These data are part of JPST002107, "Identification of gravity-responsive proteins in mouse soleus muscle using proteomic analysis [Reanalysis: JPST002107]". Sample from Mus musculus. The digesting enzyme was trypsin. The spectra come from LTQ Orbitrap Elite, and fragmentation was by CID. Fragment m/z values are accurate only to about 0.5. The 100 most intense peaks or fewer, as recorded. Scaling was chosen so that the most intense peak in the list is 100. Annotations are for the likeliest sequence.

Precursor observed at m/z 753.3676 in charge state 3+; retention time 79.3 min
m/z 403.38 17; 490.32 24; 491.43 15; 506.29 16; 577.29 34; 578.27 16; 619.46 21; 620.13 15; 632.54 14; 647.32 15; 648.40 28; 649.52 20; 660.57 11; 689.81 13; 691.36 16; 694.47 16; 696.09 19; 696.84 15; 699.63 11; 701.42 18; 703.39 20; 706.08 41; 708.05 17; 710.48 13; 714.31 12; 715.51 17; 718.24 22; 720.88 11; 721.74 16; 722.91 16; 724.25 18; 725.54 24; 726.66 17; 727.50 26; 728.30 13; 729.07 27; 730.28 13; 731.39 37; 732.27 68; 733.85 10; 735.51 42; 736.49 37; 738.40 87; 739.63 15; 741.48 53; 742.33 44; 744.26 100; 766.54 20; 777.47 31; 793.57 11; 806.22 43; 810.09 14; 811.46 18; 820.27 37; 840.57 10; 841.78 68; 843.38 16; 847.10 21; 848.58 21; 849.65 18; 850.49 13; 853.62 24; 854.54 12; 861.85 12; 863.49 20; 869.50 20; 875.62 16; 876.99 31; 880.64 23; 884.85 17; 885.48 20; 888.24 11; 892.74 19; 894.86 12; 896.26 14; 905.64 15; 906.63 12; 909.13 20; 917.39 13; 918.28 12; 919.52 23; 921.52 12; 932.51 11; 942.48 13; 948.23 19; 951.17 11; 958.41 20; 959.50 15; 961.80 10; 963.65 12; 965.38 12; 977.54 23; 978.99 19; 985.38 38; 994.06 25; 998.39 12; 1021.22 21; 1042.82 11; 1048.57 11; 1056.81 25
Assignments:
  403.38 y5
  490.32 y6
  506.29 b4
  577.29 y7
  578.27 y7 13C
  619.46 b5
  648.40 y8
  703.39 y16^2
  706.08 b13^2
  741.48 b14^2
  766.54 b6
  777.47 y9
  806.22 b15^2
  820.27 y18^2
  841.78 b16^2
  876.99 y19^2
  977.54 y11
  994.06 y21^2
  1021.22 b21^2
  1048.57 y12
  1056.81 b22^2
Match: (+57.02)-TLAYLFSGAQTAEAEASSGGAAK (70%)